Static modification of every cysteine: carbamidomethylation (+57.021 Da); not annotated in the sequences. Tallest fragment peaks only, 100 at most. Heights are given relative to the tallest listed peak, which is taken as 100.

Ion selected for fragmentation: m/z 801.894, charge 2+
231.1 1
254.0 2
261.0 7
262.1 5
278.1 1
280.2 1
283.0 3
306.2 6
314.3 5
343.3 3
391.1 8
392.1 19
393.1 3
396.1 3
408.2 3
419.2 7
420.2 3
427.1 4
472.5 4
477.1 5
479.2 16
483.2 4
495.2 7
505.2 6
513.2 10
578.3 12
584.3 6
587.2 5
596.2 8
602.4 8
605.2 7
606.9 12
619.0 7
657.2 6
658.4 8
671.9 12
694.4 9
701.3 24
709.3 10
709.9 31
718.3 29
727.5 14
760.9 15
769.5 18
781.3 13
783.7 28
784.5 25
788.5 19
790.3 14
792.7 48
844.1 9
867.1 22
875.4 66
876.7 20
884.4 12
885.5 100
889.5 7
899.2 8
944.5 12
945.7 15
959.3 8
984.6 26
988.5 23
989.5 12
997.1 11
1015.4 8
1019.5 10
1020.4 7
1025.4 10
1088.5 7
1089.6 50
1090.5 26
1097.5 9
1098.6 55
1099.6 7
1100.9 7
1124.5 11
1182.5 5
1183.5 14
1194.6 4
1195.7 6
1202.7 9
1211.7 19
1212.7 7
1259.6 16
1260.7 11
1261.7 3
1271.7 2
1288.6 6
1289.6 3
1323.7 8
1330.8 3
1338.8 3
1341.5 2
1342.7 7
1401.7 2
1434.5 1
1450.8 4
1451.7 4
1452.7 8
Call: MEMINVSGYVAQEK[+4.0251]
Confidence: confident
Chemical formula: C68H107[2H]4N17O23S2
Explained intensity: 38%
Backbone bonds with an ion: 10 of 13
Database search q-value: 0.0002
Protein match: Lon protease homolog, mitochondrial (LONP1, P36776)
Species: Homo sapiens
Precursor neutral mass: 1601.773 Da
Explained peaks:
ion	m/z
y8	885.5
y10	1098.6
parent-H2O++	792.7
b6	718.3
y9	984.6
b6-NH3	701.3
y11	1211.7
b3	392.1
y4	479.2
y13-H2O++	727.5
y12++	671.9
y5	578.3
b10	1124.5
b9	1025.4
b13	1452.7
b12	1323.7
y11 iso1	1212.7
b2	261.0
y12	1342.7
y10 iso1	1099.6
b4	505.2
b11	1195.7
y11-NH3	1194.6
b3 iso1	393.1
y3	408.2
y2	280.2

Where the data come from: Species: Homo sapiens. Experimental condition: strain: Flp-In T-REx 293; material: cells; time: 3 h induction. Peptides were generated by digestion with trypsin. Recorded on LTQ Orbitrap Elite. Expect fragment mass errors of up to 0.5 m/z.